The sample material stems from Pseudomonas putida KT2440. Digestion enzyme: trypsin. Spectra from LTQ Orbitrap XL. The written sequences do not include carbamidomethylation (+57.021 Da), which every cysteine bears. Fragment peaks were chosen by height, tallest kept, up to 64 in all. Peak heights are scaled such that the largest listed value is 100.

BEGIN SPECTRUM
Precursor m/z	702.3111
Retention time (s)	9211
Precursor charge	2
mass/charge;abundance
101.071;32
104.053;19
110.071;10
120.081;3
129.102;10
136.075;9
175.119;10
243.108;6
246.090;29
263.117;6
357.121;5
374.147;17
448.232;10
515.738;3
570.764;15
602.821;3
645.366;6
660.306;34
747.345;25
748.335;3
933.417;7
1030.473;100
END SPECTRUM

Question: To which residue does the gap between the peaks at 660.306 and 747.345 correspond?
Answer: The separation is 87.039, consistent with serine (S) at residue mass 87.032.

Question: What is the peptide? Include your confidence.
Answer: {"MNQPWSPDSWR": 0.99}

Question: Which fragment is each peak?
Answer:
175.119 → y_1 +R
448.232 → y_3 +SW
660.306 → y_5 +PD
747.345 → y_6 +S
933.417 → y_7 +W
1030.473 → y_8 +P
515.738 → y_8(2+)
246.090 → b_2 +MN
374.147 → b_3 +Q
570.764 → y_9-H2O(2+)
357.121 → b_3-NH3
243.108 → int NQ
101.071 → Imm-Q
104.053 → Imm-M

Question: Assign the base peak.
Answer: The annotation at m/z 1030.473 is y_8, which stands for the last 8 residues (PWSPDSWR), charge 1+.

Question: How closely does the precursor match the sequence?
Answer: Against the calculated m/z of 702.3117, the error is -0.8 ppm.

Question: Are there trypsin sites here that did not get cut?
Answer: Count: 0.

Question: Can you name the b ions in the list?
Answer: b2 and b3.